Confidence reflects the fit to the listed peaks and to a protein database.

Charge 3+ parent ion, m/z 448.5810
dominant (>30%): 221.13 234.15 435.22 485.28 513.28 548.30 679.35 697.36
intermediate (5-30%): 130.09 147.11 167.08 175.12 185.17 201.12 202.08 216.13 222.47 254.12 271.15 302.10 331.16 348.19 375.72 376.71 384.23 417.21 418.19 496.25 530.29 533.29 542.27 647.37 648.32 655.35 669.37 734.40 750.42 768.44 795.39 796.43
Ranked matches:
* NRIEPSVISNSK (prob. 99%)
Calculated mass: 1342.7205 Da; Mass error: +0.5 ppm; Backbone bonds with an ion: 10 of 11; Taxon: Cajanus cajan; Order not fixed by the main ion series: N1-R2
Ions assigned: 130.09 = y1-NH3+ | 147.11 = y1+ | 201.12 = internal IS | 202.08 = internal SN | 216.13 = y2-H2O+ | 234.15 = y2+ | 254.12 = b2-NH3+ | 271.15 = b2+ | 331.16 = y3-NH3+ | 348.19 = y3+ | 384.23 = b3+ | 417.21 = y4-H2O+ | 418.19 = y4-NH3+ | 435.22 = y4+ | 485.28 = a4+ | 496.25 = b4-NH3+ | 513.28 = b4+ | 530.29 = y5-H2O+ | 548.30 = y5+ | 647.37 = y6+ | 669.37 = a6+ | 679.35 = b6-H2O+ | 697.36 = b6+ | 734.40 = y7+ | 768.44 = a7+ | 796.43 = b7+

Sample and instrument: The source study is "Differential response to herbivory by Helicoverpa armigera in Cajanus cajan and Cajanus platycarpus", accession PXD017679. The analysed material came from Cajanus cajan. Sample conditions: material: leaf. Peptides were generated by digestion with trypsin. Source instrument: Q Exactive HF.